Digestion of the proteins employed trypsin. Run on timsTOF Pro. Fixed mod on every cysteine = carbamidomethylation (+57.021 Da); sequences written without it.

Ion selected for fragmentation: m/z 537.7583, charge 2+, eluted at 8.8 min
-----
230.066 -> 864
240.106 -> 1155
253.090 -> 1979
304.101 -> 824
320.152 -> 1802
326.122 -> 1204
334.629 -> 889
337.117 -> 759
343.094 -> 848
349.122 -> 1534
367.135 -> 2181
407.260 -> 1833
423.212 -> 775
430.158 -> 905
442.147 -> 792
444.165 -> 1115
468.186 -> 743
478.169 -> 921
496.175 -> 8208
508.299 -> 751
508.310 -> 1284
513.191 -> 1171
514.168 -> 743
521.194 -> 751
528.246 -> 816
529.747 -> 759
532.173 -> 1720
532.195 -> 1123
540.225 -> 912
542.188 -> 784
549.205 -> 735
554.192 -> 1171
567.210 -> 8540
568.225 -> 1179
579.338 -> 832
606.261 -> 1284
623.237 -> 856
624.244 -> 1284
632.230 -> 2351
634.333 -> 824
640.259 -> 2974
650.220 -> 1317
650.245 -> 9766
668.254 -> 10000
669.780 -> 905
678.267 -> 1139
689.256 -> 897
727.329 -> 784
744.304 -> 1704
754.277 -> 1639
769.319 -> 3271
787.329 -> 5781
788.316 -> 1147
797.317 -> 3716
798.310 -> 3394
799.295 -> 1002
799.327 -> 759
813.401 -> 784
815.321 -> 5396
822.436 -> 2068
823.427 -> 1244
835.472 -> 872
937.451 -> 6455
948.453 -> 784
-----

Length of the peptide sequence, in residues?
9 amino acid residues.

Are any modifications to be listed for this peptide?
No reportable modification.

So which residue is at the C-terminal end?
Residue: lysine (K).

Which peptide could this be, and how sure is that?
HDNEATFLK
Posterior probability: 0.99
Close rivals: n/a

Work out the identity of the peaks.
253.090 is b(2), 326.122 is b(6)-NH3++, 334.629 is b(6)++, 349.122 is b(3)-H2O, 367.135 is b(3), 407.260 is y(3), 478.169 is b(4)-H2O, 496.175 is b(4), 508.310 is y(4), 549.205 is b(5)-H2O, 567.210 is b(5), 579.338 is y(5), 640.259 is a(6), 650.245 is b(6)-H2O, 668.254 is b(6), 787.329 is a(7), 797.317 is b(7)-H2O, 798.310 is b(7)-NH3, 815.321 is b(7), 822.436 is y(7), 937.451 is y(8)

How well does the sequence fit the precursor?
Expected m/z 537.7644; deviation -11.3 ppm.

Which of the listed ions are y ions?
y3, y4, y5, y7 and y8.